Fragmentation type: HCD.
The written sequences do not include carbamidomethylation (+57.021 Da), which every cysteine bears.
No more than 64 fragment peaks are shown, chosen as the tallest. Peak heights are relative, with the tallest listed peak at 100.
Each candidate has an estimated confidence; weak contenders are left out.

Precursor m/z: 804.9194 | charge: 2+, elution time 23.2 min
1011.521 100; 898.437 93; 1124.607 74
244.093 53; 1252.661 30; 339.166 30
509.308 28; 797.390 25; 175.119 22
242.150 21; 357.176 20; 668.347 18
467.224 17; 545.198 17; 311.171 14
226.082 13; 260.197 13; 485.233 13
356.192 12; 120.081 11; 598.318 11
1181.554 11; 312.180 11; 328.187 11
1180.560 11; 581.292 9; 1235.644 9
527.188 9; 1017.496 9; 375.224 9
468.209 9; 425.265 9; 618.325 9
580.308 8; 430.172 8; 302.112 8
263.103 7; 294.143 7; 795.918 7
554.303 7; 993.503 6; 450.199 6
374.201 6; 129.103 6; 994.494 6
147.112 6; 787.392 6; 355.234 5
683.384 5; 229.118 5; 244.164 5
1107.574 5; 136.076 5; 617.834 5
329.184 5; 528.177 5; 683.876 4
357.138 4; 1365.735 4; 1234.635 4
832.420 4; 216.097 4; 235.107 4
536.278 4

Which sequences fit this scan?
ENLQLLTENELHR (confidence 99%)

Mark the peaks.
y8 1011.521, y7 898.437, y9 1124.607, b2 244.093, y10 1252.661, b3-H2O 339.166, y6 797.390, y1 175.119, internal LQ 242.150, b3 357.176, y5 668.347, b4-H2O 467.224, b2-H2O 226.082, b4 485.233, internal NLQ 356.192, b5 598.318, y2 312.180, b5-NH3 581.292, y10-NH3 1235.644, b4-NH3 468.209, y3 425.265, y10-NH3^2 618.325, b5-H2O 580.308, precursor-H2O^2 795.918, y4 554.303, y8-H2O 993.503, y8-NH3 994.494, internal LQL 355.234, y11^2 683.384, y9-NH3 1107.574, y10-H2O^2 617.834, a3 329.184, y11 1365.735, a2 216.097

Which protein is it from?
Protein HEXIM1 (HEXIM1, O94992), residues 335 to 347.

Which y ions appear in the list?
y1, y2, y3, y4, y5, y6, y7, y8, y9, y10 and y11.

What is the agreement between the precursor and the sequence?
We calculate m/z 804.9206, so the error is -1.5 ppm.

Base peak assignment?
Assignment for m/z 1011.521: y8, i.e. the last 8 residues (LTENELHR), charge 1+.